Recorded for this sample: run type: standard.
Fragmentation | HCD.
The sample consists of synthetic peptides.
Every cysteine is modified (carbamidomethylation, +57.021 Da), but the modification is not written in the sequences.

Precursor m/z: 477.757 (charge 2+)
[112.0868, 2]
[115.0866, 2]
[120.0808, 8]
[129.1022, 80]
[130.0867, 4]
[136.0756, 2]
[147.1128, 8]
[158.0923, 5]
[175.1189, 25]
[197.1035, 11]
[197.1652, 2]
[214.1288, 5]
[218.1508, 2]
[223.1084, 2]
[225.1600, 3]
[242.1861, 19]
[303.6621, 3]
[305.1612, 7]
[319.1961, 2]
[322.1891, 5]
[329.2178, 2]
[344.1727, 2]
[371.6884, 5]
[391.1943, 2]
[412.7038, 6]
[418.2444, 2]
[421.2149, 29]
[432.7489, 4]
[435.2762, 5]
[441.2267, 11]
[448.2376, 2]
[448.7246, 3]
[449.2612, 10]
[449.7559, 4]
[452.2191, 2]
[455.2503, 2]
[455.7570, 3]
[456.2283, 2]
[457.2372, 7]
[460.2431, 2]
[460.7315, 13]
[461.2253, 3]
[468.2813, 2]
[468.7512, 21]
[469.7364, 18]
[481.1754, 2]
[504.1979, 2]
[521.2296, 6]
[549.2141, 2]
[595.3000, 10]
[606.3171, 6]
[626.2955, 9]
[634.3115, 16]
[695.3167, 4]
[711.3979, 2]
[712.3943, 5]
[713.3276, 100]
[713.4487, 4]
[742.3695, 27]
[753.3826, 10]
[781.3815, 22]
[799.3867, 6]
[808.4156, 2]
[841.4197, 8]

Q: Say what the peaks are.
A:
- y1 +K, 147.1128
- y2 +A, 218.1508
- y3 +T, 319.1961
- y5 +FC, 626.2955
- y6 +S, 713.3276
- y7 +K, 841.4197
- y7²⁺, 421.2149
- b2 +LK, 242.1861
- b3 +S, 329.2178
- y1-H2O, 129.1022
- y1-NH3, 130.0867
- y6-H2O, 695.3167
- y7-NH3²⁺, 412.7038
- b2-NH3, 225.1600
- prec-H2O²⁺, 468.7512
- immonium F, 120.0808

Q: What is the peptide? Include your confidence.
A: LKSFCTAK
Match probability: 99%

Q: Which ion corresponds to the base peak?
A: The peak at m/z 713.3276 belongs to y6, i.e. the last 6 residues (SFCTAK), charge 1+.

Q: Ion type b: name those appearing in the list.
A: b2 and b3.

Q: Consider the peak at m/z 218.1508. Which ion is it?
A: At m/z 218.1508 the ion is y2, which denotes the last 2 residues (AK), charge 1+.